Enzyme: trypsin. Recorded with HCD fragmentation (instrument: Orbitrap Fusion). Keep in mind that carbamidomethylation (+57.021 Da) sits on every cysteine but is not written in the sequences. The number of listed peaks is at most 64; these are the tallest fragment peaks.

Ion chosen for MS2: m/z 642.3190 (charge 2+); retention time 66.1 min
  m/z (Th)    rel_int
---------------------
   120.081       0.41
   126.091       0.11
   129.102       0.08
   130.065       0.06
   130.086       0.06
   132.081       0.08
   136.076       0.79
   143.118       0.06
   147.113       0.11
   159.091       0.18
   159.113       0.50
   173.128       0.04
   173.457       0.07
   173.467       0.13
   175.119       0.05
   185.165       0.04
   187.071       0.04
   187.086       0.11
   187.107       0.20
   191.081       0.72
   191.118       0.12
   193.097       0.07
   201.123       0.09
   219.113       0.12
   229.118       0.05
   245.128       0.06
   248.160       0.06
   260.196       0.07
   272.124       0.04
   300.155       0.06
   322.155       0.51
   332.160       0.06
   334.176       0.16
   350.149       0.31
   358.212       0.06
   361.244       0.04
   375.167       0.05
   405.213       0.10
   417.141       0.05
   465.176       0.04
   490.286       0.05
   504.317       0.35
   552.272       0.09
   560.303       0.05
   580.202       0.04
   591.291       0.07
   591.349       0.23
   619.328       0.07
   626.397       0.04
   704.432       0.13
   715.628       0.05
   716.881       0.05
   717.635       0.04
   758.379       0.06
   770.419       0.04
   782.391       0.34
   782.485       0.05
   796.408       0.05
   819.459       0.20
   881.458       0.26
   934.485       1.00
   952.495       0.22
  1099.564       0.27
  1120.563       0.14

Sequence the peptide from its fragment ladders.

Taking the precursor at m/z 642.3190 with its charge of 2+, we get a neutral mass of 1282.623 Da.

Stepping through the y ions from the C-terminus, beginning from water plus a proton (19.018):
y1 147.113: +128.095 = K
y2 260.196: +113.083 = L/I
y4 504.317: +244.121 = possibly F + P, or L/I + M (order not shown)
y5 591.349: +87.032 = S
y6 704.432: +113.083 = L/I
y7 819.459: +115.027 = D
y8 934.485: +115.026 = D
y9 1120.563: +186.078 = W
What remains between the final y ion and the whole peptide (MH+)? 163.07 = Y

b series, read from the N-terminus, beginning at a proton (1.007):
b2 350.149: +349.142 = possibly W + Y (order not shown)
b3 465.176: +115.027 = D
b4 580.202: +115.026 = D

That gives YWDDLS[244.121]LK; these steps do not settle the rest. I and L are not distinguished.

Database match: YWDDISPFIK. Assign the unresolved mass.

244.121 Da is PF, whose residues add up to 244.121.
The whole peptide comes to 1282.623 Da, against 1282.623 measured.

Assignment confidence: 0.99
Matched peaks: 147.113 [y1+], 260.196 [y2+], 504.317 [y4+], 591.349 [y5+], 704.432 [y6+], 819.459 [y7+], 934.485 [y8+], 1120.563 [y9+], 350.149 [b2+], 465.176 [b3+], 580.202 [b4+], 129.102 [y1-H2O+], 130.086 [y1-NH3+], 552.272 [y9-NH3++], 322.155 [a2+], 173.128 [internal IS-CO], 201.123 [internal IS], 229.118 [internal DI], 245.128 [internal PF], 332.160 [internal SPF], 358.212 [internal PFI], 417.141 [internal WDD], 120.081 [F immonium], 136.076 [Y immonium], 159.091 [W immonium]